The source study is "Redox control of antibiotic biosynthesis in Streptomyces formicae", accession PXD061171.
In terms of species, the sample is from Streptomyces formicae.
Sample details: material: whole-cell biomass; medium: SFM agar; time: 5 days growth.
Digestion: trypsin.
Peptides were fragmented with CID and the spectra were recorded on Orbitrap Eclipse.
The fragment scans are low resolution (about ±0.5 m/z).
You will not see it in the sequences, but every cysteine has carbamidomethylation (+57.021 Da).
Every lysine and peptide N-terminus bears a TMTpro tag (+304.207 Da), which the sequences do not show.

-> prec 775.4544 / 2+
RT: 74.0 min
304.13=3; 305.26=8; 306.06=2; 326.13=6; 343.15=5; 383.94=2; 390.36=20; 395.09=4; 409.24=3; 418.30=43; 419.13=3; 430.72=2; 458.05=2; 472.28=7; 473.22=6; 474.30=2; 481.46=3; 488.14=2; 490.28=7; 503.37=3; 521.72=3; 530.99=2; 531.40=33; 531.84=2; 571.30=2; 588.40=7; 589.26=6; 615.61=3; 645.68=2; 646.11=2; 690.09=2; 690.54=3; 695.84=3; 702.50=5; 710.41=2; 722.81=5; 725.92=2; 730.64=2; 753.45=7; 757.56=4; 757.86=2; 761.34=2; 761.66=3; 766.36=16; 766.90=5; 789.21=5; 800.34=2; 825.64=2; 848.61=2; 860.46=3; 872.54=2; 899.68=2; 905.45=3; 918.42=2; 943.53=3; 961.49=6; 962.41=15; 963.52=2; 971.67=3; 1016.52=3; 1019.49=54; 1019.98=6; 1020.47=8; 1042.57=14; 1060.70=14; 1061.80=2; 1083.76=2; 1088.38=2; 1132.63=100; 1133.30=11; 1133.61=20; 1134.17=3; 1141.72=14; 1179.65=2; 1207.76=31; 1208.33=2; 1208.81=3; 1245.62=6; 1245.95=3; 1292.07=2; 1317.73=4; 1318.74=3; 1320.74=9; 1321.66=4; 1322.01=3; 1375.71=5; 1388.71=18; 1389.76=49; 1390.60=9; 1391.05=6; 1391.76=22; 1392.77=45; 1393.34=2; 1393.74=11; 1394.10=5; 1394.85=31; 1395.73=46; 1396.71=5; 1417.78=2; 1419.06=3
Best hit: ILGGGSATVFPAR
Est. probability: 0.99
Other possibilities: -
Theoretical neutral mass: 1548.8949 Da
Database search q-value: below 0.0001
Protein: Beta-glucosidase (KY5_2472c, A0A291Q6S7)
Marked peaks: y3 (343.15) | y4 (490.28) | y6 (690.54) | y8 (848.61) | y9 (905.45) | y10 (962.41) | y11 (1019.49) | y12 (1132.63) | b1 (418.30) | b2 (531.40) | b3 (588.40) | b5 (702.50) | b7 (860.46) | b8 (961.49) | b9 (1060.70) | b10 (1207.76) | b12 (1375.71) | y4-H2O (472.28) | b8-H2O (943.53) | b9-H2O (1042.57) | a1 (390.36) | a2 (503.37) | parent-H2O^2+ (766.36) | b1 13C (419.13) | y10 13C (963.52) | b9 13C (1061.80)